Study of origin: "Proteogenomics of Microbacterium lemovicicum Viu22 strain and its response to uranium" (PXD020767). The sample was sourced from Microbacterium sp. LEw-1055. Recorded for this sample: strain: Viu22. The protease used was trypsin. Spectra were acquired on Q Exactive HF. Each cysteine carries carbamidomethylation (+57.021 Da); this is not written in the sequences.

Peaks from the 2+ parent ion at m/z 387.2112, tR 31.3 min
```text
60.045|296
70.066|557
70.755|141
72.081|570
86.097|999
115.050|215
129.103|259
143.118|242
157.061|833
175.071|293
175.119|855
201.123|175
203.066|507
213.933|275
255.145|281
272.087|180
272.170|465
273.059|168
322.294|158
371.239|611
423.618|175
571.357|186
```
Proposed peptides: {"SDSLVPR": 0.95}
Molecular formula: C32H56N10O12 | Monoisotopic mass: 772.4079 Da | Mass error: -0.1 ppm | Bond coverage: 4 of 6 | Order taken from the database: S1-D2, S3-L4
Peak identities:
  60.045 a1
  70.066 imm. P
  72.081 imm. V
  86.097 imm. L/I
  175.071 a2
  175.119 y1
  201.123 SL internal
  203.066 b2
  255.145 y2-NH3
  272.087 b3-H2O
  272.170 y2
  371.239 y3
  571.357 y5